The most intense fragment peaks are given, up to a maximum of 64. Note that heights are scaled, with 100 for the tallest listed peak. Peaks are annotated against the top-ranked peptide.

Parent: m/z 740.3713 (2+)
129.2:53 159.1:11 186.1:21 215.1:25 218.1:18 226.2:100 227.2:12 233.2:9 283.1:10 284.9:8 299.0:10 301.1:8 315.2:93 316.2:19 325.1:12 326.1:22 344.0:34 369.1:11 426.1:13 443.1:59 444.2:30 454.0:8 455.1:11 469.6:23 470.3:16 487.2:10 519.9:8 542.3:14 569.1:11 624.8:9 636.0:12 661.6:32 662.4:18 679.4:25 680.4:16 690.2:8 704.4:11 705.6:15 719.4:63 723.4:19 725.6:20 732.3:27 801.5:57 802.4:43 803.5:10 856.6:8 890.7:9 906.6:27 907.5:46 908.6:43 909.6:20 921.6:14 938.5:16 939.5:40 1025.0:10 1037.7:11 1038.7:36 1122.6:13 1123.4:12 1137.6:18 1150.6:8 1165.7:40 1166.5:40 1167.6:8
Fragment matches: {"159.1": "b1", "218.1": "y2", "315.2": "y3", "326.1": "b3-H2O", "344.0": "b3", "426.1": "b4-NH3", "443.1": "b4 or y4", "542.3": "b5", "569.1": "y10++", "661.6": "y12++", "679.4": "b6", "704.4": "y6", "801.5": "y7", "938.5": "y8", "1037.7": "y9", "1165.7": "b10"}
Top hit: (+43.01)-DGQVVHPNFQPKA
Confidence: 0.55

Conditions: Species sampled: Methylorubrum extorquens PA1. Experimental condition: strain: PA1; material: bacterial cells; setting: in planta (Arabidopsis thaliana phyllosphere). Protease for the digest: trypsin. These are HCD spectra acquired on Orbitrap Fusion. Low-resolution MS/MS; allow 0.5 m/z on fragment masses.